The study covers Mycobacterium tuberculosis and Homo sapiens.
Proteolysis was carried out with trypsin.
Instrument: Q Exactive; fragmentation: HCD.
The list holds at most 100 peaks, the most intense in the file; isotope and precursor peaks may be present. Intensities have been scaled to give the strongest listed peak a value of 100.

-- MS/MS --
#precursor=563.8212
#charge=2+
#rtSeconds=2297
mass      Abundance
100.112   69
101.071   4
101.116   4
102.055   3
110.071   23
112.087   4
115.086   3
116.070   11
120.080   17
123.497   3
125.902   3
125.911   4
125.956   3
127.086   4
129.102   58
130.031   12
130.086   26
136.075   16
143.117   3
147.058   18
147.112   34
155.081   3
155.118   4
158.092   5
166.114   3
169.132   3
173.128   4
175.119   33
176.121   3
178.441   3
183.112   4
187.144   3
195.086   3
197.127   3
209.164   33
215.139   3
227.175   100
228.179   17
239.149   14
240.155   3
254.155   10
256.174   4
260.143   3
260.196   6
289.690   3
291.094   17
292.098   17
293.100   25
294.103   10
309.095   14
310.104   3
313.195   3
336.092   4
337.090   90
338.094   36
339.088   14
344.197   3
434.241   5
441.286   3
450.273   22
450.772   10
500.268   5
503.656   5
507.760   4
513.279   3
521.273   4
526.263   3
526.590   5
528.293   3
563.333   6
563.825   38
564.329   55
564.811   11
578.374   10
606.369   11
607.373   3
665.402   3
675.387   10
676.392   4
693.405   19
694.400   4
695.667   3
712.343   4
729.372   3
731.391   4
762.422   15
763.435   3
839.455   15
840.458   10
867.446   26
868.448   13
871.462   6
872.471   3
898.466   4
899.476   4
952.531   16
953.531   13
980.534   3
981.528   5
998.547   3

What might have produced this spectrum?
VRGPPVSC(+71.04)IK (probable)

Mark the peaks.
147.112 -> y1, 260.196 -> y2, 434.241 -> y3, 521.273 -> y4, 871.462 -> y8, 256.174 -> b2, 313.195 -> b3, 254.155 -> b5^2+, 606.369 -> b6, 693.405 -> b7, 867.446 -> b8, 980.534 -> b9, 129.102 -> y1-H2O, 130.086 -> y1-NH3, 239.149 -> b2-NH3, 675.387 -> b7-H2O, 578.374 -> a6, 665.402 -> a7, 839.455 -> a8, 952.531 -> a9, 563.825 -> prec^2+, 112.087 -> imm R-NH3, 240.155 -> b2-NH3 13C, 607.373 -> b6 13C, 676.392 -> b7-H2O 13C, 840.458 -> a8 13C, 868.448 -> b8 13C, 872.471 -> y8 13C, 953.531 -> a9 13C

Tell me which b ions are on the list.
b2, b3, b5, b6, b7, b8 and b9.

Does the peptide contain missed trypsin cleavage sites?
1 missed: after R2.

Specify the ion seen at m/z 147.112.
m/z 147.112 is y1: the last residue (K), charge 1+.